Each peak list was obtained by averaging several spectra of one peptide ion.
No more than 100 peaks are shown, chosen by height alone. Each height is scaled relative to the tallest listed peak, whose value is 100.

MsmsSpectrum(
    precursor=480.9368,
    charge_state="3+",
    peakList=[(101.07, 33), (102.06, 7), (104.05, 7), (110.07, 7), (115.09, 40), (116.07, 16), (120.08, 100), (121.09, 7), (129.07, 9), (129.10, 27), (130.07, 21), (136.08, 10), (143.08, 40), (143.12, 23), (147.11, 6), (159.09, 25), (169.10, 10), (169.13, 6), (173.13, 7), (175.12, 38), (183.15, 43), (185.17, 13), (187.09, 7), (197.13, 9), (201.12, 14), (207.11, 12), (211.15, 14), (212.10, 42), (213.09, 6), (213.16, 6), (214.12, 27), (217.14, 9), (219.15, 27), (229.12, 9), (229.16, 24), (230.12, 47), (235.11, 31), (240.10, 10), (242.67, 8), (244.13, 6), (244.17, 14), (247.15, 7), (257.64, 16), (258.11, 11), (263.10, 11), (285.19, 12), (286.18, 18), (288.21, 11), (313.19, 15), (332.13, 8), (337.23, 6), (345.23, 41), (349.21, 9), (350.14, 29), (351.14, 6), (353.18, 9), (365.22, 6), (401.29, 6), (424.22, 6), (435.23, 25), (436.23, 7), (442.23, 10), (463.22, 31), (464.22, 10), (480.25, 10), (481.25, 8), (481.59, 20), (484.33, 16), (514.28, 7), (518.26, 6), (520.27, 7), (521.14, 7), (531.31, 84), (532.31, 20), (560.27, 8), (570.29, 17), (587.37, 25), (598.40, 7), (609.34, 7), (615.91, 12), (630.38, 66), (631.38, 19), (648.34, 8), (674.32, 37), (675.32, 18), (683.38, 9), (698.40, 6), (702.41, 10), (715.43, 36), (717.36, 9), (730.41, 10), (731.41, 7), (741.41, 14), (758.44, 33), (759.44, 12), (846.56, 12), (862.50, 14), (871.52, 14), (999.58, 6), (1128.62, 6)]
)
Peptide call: AAAVEQLQVWGLR (secure)
Formula: C65H105N19O18
Theoretical neutral mass: 1439.7885 Da
Bond coverage: 11 of 12
Order not shown by the fragments: none
Assignments: 531.31 is y4, 630.38 is y5, 345.23 is y3, 143.08 is b2, 115.09 is a2, 175.12 is y1, 758.44 is y6, 101.07 is imm(Q), 214.12 is b3, 159.09 is imm(W), 532.31 is y4+i, 631.38 is y5+i, 570.29 is b6, 257.64 is y4-NH3²⁺, 313.19 is b4, 741.41 is y6-NH3, 871.52 is y7, 759.44 is y6+i, 285.19 is a4, 288.21 is y2, 442.23 is b5, 683.38 is b7, 102.06 is imm(E), 514.28 is y4-NH3, 424.22 is b5-H2O, 1128.62 is y9, 999.58 is y8

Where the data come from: The sample is from Escherichia coli. Method used for fragmentation: HCD.